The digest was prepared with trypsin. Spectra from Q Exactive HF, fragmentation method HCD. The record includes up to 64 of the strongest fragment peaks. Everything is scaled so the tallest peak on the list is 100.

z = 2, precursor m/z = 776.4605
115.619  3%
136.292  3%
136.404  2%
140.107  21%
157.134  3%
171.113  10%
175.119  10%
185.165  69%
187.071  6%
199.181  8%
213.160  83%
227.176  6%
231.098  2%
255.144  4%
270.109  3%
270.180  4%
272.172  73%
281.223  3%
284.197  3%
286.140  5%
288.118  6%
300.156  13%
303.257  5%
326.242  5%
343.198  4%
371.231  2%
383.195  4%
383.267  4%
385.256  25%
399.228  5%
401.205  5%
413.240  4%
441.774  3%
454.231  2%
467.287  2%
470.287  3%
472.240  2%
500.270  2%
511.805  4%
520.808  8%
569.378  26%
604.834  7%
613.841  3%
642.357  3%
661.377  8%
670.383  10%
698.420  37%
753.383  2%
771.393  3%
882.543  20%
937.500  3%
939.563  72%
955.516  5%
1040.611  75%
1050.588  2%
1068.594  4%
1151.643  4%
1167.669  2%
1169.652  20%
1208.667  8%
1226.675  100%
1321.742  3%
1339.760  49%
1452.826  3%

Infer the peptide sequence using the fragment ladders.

The precursor, m/z 776.4605 with charge state 2+, has neutral mass 1550.906 Da.

y series, read from the C-terminus, starting from water plus a proton (19.018):
y1 175.119: +156.101 = R
y2 272.172: +97.053 = P
y3 385.256: +113.084 = L/I
y(n) 569.378: +184.122 = tentatively A + L/I, order unknown
y(n) 698.420: +129.042 = E
y(n) 882.543: +184.123 = tentatively A + L/I, order unknown
y(n) 939.563: +57.020 = G
y(n) 1040.611: +101.048 = T
y(n) 1169.652: +129.041 = E
y(n) 1226.675: +57.023 = G
y(n) 1339.760: +113.085 = L/I
MH+ minus the last y ion: 212.15 = tentatively L/I + V, order unknown

b ions, from the N-terminus, starting at a proton (1.007):
b2 213.160: +212.153 = tentatively L/I + V, order unknown
b3 326.242: +113.082 = L/I
b4 383.267: +57.025 = G
b(n) 670.383: +287.116 = tentatively T + W, order unknown
b(n) 1167.669: +497.286 = residues not identified by this step
Remaining mass between the last b ion and MH+ - H2O: 366.23 = residues not identified by this step

Result: <212.153>LGETG<184.123>E<184.122>LPR, incomplete where a mass is shown. Each L may be isoleucine.

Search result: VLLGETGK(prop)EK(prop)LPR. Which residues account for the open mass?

Gap 212.153 -> VL (212.152)
Gap 184.123 -> K(prop) (184.121)
Gap 184.122 -> K(prop) (184.121)
The whole peptide comes to 1550.903 Da, against 1550.906 measured.

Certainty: probable, 90%
Ions assigned: int LG at 171.113; y1+ at 175.119; a2+ at 185.165; int GE at 187.071; int LL-CO at 199.181; b2+ at 213.160; int LL at 227.176; int ET at 231.098; y2-NH3+ at 255.144; int GET-H2O at 270.109; y2+ at 272.172; int LLG at 284.197; int GET at 288.118; int LGE at 300.156; b3+ at 326.242; int TGK(prop) at 343.198; b4+ at 383.267; y3+ at 385.256; int LGET at 401.205; int LLGE at 413.240; y6++ at 441.774; y7++ at 470.287; int ETGK(prop) at 472.240; y8-H2O++ at 511.805; y8++ at 520.808; y4+ at 569.378; y10-H2O++ at 604.834; y10++ at 613.841; y11-H2O++ at 661.377; b7+ at 670.383; y5+ at 698.420; y6+ at 882.543; y7+ at 939.563; y8+ at 1040.611; y9-H2O+ at 1151.643; b10+ at 1167.669; y9+ at 1169.652; y10-H2O+ at 1208.667; y10+ at 1226.675; y11-H2O+ at 1321.742; y11+ at 1339.760